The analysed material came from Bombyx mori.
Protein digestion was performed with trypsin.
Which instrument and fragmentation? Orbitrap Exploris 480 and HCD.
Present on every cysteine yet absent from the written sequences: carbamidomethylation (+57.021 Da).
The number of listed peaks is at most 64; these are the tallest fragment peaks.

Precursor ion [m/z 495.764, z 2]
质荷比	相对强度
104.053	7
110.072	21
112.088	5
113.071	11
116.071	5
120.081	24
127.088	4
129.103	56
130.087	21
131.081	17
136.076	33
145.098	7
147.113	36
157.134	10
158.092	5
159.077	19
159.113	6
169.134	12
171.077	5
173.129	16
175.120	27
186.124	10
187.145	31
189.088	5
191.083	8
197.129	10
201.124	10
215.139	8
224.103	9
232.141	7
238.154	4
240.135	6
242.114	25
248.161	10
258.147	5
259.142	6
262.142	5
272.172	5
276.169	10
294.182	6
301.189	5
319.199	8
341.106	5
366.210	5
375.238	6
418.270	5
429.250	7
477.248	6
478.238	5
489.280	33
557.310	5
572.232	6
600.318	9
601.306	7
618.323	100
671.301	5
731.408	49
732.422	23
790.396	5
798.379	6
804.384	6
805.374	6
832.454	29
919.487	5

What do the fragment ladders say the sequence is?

The precursor ion (m/z 495.764, charge 2+) has a neutral mass of 989.513 Da.

y series from the C-terminal end, starting value H2O + H+ (19.018):
y1 175.120: +156.102 = R
y2 276.169: +101.049 = T
y3 375.238: +99.069 = V
y4 489.280: +114.042 = N
y5 618.323: +129.043 = E
y6 731.408: +113.085 = L/I
y7 832.454: +101.046 = T
y8 919.487: +87.033 = S
MH+ exceeds the last y ion by 71.03, corresponding to A

This spectrum was matched to ASTIENVTR, which has a computed mass of 989.514 Da. Caveat: nothing in these steps tells L from I.

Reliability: very high
Peaks accounted for:
112.088: imm(R-NH3)
131.081: a2
158.092: y1-NH3
159.077: b2
175.120: y1
242.114: b3-H2O
259.142: y2-NH3
276.169: y2
366.210: y6(2+)
375.238: y3
489.280: y4
600.318: y5-H2O
618.323: y5
731.408: y6
832.454: y7
919.487: y8